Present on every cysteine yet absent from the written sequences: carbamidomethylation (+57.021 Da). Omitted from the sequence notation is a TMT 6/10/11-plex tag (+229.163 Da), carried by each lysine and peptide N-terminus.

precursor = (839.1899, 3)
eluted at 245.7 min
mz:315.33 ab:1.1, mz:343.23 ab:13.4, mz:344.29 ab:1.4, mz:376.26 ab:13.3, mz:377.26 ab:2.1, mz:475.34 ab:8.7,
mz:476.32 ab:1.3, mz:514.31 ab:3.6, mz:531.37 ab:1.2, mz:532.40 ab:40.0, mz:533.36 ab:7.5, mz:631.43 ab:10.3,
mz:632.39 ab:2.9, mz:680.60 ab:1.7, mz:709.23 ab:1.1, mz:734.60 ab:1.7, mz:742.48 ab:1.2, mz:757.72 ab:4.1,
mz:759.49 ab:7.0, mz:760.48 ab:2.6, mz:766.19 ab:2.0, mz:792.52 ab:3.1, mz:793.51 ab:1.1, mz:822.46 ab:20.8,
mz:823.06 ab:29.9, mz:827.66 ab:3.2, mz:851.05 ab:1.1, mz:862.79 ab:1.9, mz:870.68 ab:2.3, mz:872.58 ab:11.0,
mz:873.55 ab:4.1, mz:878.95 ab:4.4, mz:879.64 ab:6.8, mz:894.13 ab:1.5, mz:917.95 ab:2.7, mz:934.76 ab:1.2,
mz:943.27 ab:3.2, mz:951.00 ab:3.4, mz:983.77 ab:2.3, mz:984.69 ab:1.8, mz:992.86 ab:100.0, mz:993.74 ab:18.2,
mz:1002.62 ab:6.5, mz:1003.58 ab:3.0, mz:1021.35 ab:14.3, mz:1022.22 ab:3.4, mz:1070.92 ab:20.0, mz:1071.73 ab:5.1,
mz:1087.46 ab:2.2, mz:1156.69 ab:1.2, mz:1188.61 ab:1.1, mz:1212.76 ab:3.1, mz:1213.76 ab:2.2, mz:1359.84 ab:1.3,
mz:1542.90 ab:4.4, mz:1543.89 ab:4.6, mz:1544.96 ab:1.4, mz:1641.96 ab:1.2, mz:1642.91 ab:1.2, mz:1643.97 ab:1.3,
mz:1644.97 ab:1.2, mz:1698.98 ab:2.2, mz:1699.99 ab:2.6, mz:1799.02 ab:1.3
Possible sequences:
- LPPGPTPLPIFGNILQVGVK (good, 90%)
Mods: only the fixed ones
Formula: C115[13C]8H201N25[15N]2O28
Theoretical neutral mass: 2514.5343 Da
Share of listed intensity explained: 73%
Bond coverage: 11 of 19
Precursor neutral mass: 2514.548 Da
Annotated peaks: 343.23: b1; 376.26: y1; 377.26: y1 13C; 475.34: y2; 476.32: y2 13C; 514.31: y3-H2O; 532.40: y3; 533.36: y3 13C; 631.43: y4; 632.39: y4 13C; 759.49: y5; 760.48: y5 13C; 792.52: b6; 793.51: b6 13C; 822.46: b14^2; 872.58: y6; 873.55: y6 13C; 878.95: b15^2; 943.27: b16^2; 983.77: b17-H2O^2; 992.86: b17^2; 1002.62: b8; 1003.58: b8 13C; 1021.35: b18^2; 1070.92: b19^2; 1087.46: y19^2; 1156.69: y9; 1212.76: b10; 1213.76: b10 13C; 1359.84: b11; 1643.97: b14; 1644.97: b14 13C

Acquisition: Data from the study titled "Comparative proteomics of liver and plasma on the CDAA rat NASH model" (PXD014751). The specimen is from Rattus norvegicus. Experimental condition: strain: Han Wistar (RjHan:WI); time: 12 weeks on diet; diet: CDAA and CSAA animals mixed in one TMT plex. Proteins were digested with trypsin. MS/MS on Orbitrap Fusion Lumos, fragmentation by CID. Fragments were measured at unit resolution, so match them within 0.5 m/z.